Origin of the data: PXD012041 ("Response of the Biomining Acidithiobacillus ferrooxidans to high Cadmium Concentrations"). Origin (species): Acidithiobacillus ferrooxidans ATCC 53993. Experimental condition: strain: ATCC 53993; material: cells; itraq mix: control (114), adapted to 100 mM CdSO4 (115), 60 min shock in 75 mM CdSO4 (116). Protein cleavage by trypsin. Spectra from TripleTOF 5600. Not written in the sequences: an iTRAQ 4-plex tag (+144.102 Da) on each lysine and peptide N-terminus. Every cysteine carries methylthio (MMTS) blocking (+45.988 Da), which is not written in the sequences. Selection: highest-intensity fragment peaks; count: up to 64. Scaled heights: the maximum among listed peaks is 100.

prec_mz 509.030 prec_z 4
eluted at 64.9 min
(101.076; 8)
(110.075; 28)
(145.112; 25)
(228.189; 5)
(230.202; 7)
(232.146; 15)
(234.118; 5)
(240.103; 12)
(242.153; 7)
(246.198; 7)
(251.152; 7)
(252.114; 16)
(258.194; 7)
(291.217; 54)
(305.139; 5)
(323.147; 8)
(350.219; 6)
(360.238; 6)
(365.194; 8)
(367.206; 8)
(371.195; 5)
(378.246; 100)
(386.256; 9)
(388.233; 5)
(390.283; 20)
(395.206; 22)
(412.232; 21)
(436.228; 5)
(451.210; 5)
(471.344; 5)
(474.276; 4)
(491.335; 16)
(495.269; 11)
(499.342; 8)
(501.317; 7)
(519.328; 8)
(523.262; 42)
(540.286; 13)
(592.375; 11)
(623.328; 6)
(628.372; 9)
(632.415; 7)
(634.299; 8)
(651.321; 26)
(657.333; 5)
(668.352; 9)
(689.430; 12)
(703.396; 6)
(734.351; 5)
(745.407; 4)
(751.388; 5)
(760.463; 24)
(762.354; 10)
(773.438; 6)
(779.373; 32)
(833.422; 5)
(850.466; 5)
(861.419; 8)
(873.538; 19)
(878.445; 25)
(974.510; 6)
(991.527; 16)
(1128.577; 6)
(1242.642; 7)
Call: SYQQQVIHNAQTLSK
Chance of being right: 99%
Lower-ranked matches: none in contention
Mods: only the fixed ones | Theoretical neutral mass: 2032.0945 Da | Intensity explained: 58% | Bond coverage: 14 of 14 | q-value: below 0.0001 | Source protein: Serine hydroxymethyltransferase (glyA, B5ELV3) | Residues: 284-298 | Precursor neutral mass: 2032.091 Da | Residues the ladder does not order: none
Fragment annotation:
y1 291.217
y2 378.246
y3 491.335
y4 592.375
b1 232.146
b2 395.206
b3 523.262
b4 651.321
b5 779.373
b6 878.445
b7 991.527
b8 1128.577
b9 1242.642
b10^2 657.333
y2-H2O 360.238
b4-NH3 634.299
b5-NH3 762.354
b6-NH3 861.419
b7-NH3 974.510
a2 367.206
a3 495.269
a4 623.328
a5 751.388
int(IH) 251.152
int(HNA) 323.147
int(VIH) 350.219
int(IHN) 365.194
int(IHNA) 436.228